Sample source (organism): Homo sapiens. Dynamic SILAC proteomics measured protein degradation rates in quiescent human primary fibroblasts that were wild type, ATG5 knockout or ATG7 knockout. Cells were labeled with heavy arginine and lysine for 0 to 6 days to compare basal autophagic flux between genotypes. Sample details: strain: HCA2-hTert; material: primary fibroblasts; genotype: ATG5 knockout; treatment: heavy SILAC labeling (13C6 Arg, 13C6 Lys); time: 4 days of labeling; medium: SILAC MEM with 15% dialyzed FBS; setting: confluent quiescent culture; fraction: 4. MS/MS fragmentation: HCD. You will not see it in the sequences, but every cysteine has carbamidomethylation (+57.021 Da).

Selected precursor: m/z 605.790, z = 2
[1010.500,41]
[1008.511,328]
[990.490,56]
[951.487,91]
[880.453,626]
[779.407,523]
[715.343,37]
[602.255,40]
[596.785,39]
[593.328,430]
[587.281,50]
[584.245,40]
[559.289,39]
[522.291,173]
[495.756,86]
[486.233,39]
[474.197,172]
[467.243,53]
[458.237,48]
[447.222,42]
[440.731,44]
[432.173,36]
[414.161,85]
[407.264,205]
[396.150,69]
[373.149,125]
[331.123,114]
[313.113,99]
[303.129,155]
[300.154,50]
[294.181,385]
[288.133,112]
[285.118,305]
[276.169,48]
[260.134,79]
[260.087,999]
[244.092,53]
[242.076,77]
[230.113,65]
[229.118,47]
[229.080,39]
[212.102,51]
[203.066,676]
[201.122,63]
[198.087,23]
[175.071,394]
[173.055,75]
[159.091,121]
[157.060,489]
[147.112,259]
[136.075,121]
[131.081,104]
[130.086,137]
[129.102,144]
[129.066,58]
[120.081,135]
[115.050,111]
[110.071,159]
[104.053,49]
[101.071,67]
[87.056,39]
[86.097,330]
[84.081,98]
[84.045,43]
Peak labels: 147.112 = y1 +K; 294.181 = y2 +F; 407.264 = y3 +I; 522.291 = y4 +D; 593.328 = y5 +A; 779.407 = y6 +W; 880.453 = y7 +T; 440.731 = y7^2+; 951.487 = y8 +A; 1008.511 = y9 +G; 203.066 = b2 +SD; 260.087 = b3 +G; 331.123 = b4 +A; 432.173 = b5 +T; 129.102 = y1-18; 130.086 = y1-17; 276.169 = y2-18; 467.243 = y8-18^2+; 495.756 = y9-18^2+; 242.076 = b3-18; 313.113 = b4-18; 414.161 = b5-18; 175.071 = a2; 303.129 = a4; 596.785 = parent-18^2+; 101.071 = GA-28 internal; 129.066 = GA internal; 173.055 = DG internal; 201.122 = DI-28 internal; 212.102 = GAT-18 internal; 229.118 = DI internal; 230.113 = GAT internal; 244.092 = DGA internal; 288.133 = TW internal; 300.154 = ADI internal; 373.149 = WAD internal; 447.222 = ADIF internal; 474.197 = TWAD internal; 486.233 = WADI internal; 84.081 = imm. K-17; 86.097 = imm. L/I; 120.081 = imm. F; 159.091 = imm. W
Potential peptides:
1) SDGATWADIFK (99%)
Chemical formula: C55H79N13O18; Calculated monoisotopic mass: 1209.5666 Da; Explained intensity: 80%; Bond coverage: 9 of 10; Protein's organism: Homo sapiens; Order not fixed by the main ion series: S1-D2